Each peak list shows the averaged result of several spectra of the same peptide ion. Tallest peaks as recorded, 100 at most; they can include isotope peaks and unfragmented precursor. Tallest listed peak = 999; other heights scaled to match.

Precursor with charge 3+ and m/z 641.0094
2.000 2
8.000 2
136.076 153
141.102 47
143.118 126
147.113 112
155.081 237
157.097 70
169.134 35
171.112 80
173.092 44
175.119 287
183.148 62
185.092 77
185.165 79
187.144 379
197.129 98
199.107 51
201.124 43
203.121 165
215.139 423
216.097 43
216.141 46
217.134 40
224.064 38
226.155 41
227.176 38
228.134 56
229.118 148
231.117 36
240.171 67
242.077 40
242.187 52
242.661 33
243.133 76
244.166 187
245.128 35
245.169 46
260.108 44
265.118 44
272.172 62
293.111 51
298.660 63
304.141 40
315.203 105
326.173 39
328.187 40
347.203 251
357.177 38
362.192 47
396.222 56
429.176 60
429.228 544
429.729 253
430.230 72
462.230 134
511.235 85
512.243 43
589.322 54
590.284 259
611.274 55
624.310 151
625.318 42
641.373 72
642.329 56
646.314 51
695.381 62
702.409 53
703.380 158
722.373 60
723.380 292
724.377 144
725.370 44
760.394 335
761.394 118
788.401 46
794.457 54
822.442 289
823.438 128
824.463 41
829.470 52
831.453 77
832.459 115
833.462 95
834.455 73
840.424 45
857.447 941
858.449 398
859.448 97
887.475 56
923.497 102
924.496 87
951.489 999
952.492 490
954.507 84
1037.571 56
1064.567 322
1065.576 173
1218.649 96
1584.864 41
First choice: Q[-17.0265]GADRIVVELPGIQDTAR (99%)
Modifications: cyclisation to pyroglutamate on Q1
Chemical formula: C82H137N25O28
Bond coverage: 11 of 17
Species: Escherichia coli
Residues the ladder does not order: Q1-I6, T16-A17
Ion assignments:
- 143.118: int(GI-CO)
- 155.081: int(PG)
- 171.112: int(GI)
- 173.092: int(TA)
- 175.119: y1
- 201.124: int(VE-CO)
- 215.139: int(EL-CO)
- 216.141: int(EL-CO) iso1
- 229.118: int(VE)
- 243.133: int(EL)
- 328.187: int(VVE)
- 347.203: y3
- 357.177: int(IQD)
- 362.192: b7++
- 396.222: int(PGIQ)
- 429.228: y8++
- 429.729: y8++ iso1
- 430.230: y8++ iso2
- 462.230: y4
- 590.284: y5
- 624.310: b6
- 625.318: b6 iso1
- 695.381: a7
- 703.380: y6
- 723.380: b7
- 724.377: b7 iso1
- 725.370: b7 iso2
- 760.394: y7
- 761.394: y7 iso1
- 794.457: a8
- 822.442: b8
- 823.438: b8 iso1
- 832.459: y15-H2O++
- 840.424: y8-NH3
- 857.447: y8
- 858.449: y8 iso1
- 859.448: y8 iso2
- 923.497: a9
- 924.496: a9 iso1
- 951.489: b9
- 952.492: b9 iso1
- 1064.567: b10
- 1065.576: b10 iso1
- 1218.649: b12

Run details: Source organism: Escherichia coli. Tandem mass spectra were obtained by HCD.